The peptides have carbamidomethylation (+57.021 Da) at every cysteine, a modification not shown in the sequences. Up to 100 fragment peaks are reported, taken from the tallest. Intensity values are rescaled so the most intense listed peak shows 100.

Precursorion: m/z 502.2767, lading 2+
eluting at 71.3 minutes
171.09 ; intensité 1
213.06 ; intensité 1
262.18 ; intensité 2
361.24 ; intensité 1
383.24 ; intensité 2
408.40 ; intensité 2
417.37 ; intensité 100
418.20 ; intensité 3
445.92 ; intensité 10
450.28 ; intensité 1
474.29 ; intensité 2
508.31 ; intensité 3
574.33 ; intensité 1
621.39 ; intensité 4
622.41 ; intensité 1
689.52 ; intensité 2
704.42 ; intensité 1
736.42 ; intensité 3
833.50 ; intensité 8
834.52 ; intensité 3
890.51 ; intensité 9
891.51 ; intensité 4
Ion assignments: {"262.18": "y2", "361.24": "y3", "508.31": "y4", "621.39": "y5", "736.42": "y6", "833.50": "y7", "417.37": "y7 2+", "890.51": "y8", "445.92": "y8 2+", "383.24": "b4", "622.41": "y5 iso1", "834.52": "y7 iso1", "891.51": "y8 iso1"}
Peptide candidates:
1. LGPDLFVDK (confident)
PTMs: none
Molecular formula: C47H74N10O14
Calculated monoisotopic mass: 1002.5386 Da
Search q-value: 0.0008
From protein: Lipoprotein B (mhp390, Q600R4)
Organism: Mesomycoplasma hyopneumoniae
Precursor neutral mass: 1002.539 Da

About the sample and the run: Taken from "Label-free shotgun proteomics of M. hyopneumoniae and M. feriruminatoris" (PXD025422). Organisms in this study: Mesomycoplasma hyopneumoniae 232 and Mycoplasma feriruminatoris. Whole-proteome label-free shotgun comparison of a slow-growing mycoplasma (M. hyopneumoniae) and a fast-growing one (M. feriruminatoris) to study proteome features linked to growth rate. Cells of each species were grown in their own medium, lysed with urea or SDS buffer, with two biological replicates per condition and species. Recorded for this sample: strain: 232; material: cells; medium: Hayflick medium without glucose with 0.5% sodium pyruvate; time: 48 h growth. Protease used: trypsin. Recorded with CID fragmentation (instrument: LTQ Orbitrap Velos). Fragments were measured at unit resolution, so match them within 0.5 m/z.